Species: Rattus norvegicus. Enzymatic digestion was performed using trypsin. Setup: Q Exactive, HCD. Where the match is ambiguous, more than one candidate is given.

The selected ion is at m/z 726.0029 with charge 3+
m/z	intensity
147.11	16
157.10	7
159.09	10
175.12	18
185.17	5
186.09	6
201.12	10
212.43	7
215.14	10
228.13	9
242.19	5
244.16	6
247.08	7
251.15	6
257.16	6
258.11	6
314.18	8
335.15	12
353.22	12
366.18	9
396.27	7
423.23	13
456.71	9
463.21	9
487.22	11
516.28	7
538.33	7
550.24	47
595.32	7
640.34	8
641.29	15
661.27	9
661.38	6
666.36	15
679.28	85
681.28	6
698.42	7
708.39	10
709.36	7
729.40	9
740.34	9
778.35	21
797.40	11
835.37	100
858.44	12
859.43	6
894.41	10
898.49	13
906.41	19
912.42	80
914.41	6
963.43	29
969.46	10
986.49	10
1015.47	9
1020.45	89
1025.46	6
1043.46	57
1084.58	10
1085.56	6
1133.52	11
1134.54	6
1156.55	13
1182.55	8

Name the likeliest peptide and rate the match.
TAIHTAAMDMLGGAGVESQC[Carbamidomethyl]R, 99%

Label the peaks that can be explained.
GV internal 157.10, y1 175.12, GGA internal 186.09, LGG internal 228.13, MD internal 247.08, IH internal 251.15, y2 335.15, b4 423.23, b9 2+ 456.71, y3 463.21, y4 550.24, b6 595.32, y5-H2O 661.27, b7 666.36, y5 679.28, y6 778.35, b8 797.40, y7 835.37, b9-H2O 894.41, y8 906.41, b9 912.42, y9 963.43, a10 1015.47, y10 1020.45, b10-H2O 1025.46, b10 1043.46, y11 1133.52, b11 1156.55

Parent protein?
Hydroxysteroid dehydrogenase-like protein 2 (Hsdl2, Q4V8F9), residues 199 to 219 (not unique: other genes encoding it, 1).